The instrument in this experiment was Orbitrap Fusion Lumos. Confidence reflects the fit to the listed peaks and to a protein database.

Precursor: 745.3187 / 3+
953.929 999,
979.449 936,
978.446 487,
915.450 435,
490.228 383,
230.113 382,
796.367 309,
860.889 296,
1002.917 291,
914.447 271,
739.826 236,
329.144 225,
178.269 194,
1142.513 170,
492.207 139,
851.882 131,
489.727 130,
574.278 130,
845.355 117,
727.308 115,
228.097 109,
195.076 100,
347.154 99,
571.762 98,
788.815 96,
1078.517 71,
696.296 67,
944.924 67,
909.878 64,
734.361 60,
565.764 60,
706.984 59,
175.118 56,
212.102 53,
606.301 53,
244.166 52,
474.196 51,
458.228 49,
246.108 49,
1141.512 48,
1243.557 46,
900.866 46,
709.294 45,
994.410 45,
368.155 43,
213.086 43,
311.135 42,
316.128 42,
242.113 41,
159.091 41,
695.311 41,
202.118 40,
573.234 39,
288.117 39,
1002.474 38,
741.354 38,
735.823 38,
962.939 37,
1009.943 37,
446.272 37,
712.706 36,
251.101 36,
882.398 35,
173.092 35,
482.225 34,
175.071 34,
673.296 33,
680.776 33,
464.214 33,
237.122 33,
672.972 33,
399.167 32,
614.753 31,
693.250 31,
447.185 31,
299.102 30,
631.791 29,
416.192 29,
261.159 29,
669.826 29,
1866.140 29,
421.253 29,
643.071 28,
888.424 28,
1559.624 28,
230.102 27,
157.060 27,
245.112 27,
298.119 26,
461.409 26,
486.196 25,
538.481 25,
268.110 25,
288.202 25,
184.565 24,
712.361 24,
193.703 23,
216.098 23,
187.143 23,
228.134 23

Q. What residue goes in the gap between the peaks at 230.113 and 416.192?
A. Gap of 186.079 observed, consistent with residue mass 186.079 for tryptophan (W).

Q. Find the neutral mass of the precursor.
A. 2232.934 Da; that is (m/z − 1.00728) times 3.

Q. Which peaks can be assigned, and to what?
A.
| m/z | ion |
|---|---|
| 175.118 | y(1) |
| 421.253 | y(3) |
| 680.776 | y(10)^2 |
| 788.815 | y(12)^2 |
| 845.355 | y(13)^2 |
| 909.878 | y(14)^2 |
| 1002.917 | y(15)^2 |
| 230.113 | b(2) |
| 416.192 | b(3) |
| 574.278 | y(9)-H3PO4^2 |
| 614.753 | y(9)-NH3^2 |
| 631.791 | y(10)-H3PO4^2 |
| 739.826 | y(12)-H3PO4^2 |
| 796.367 | y(13)-H3PO4^2 |
| 860.889 | y(14)-H3PO4^2 |
| 900.866 | y(14)-H2O^2 |
| 953.929 | y(15)-H3PO4^2 |
| 994.410 | y(15)-NH3^2 |
| 212.102 | b(2)-H2O |
| 213.086 | b(2)-NH3 |
| 399.167 | b(3)-NH3 |
| 202.118 | a(2) |
| 159.091 | immonium W |

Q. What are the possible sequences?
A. TQWELSEDQS[Phospho]DREEFVR (0.99)